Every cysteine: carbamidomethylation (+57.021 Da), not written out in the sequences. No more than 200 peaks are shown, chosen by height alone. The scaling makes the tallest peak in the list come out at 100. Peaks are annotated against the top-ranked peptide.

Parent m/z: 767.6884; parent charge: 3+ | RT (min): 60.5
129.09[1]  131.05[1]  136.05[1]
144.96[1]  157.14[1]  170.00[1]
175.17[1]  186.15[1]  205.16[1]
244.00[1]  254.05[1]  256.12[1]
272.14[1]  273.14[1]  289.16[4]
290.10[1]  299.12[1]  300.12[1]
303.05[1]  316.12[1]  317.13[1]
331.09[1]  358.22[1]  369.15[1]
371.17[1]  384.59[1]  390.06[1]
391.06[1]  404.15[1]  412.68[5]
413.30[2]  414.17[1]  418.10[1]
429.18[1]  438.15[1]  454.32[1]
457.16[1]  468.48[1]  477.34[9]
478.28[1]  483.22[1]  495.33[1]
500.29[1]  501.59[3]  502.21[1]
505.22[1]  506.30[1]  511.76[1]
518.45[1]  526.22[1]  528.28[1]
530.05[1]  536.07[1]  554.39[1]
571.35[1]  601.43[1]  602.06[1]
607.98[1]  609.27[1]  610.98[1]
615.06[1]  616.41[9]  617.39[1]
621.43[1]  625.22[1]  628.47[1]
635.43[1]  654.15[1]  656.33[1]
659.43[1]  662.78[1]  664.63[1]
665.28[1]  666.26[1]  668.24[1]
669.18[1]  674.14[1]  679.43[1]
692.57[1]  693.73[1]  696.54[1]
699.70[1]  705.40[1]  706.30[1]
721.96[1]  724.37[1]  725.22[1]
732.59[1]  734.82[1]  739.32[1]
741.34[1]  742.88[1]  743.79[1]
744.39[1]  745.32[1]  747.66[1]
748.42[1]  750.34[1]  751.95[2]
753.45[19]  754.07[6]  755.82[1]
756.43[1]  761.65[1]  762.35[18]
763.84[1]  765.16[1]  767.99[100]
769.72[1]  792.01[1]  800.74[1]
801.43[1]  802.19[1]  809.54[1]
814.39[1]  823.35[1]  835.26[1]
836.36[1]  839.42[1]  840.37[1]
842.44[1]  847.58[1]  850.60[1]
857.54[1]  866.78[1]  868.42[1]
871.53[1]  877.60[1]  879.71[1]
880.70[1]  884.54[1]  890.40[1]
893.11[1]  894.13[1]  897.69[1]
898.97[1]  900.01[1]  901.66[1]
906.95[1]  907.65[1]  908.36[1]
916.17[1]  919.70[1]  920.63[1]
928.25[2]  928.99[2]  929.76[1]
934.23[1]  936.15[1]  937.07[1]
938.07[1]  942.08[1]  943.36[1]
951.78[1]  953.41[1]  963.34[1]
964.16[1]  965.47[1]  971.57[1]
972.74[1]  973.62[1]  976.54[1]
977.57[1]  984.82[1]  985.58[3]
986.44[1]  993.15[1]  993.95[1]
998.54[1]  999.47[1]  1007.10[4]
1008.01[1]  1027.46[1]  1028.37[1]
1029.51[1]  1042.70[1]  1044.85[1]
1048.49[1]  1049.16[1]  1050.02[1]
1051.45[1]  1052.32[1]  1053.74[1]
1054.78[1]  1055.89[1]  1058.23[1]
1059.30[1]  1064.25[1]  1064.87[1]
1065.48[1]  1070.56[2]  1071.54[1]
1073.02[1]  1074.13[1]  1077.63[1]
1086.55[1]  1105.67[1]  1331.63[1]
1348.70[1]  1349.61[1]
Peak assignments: y1+ (175.17), y2-NH3+ (272.14), y2+ (289.16), b3+ (316.12), y6++ (412.68), b4+ (429.18), y7++ (477.34), y11+++ (501.59), y4+ (505.22), y4+ M+1 (506.30), b6+ (571.35), y9++ (616.41), y11++ (751.95), b15++ (898.97), y14++ (901.66), y15++ (937.07), b17++ (1007.10), b10+ (1070.56), b10+ M+1 (1071.54), b12+ (1348.70), b12+ M+1 (1349.61)
Best match: [Carbamyl]-SGQIAALDRDYDEYRSENR
How sure: probable, 85%
Molecular formula: C94H145N31O37
Theoretical neutral mass: 2300.0418 Da
Precursor mass error: +0.7 ppm
Explained intensity: 18%
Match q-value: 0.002

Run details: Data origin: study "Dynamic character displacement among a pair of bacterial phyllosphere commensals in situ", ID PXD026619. Species listed for the study: Rhizobium sp. Leaf68 and Sphingomonas sp. Leaf257. Proteolytic enzyme: trypsin. Acquired on Orbitrap Fusion with HCD. Fragment tolerance: 0.5 m/z.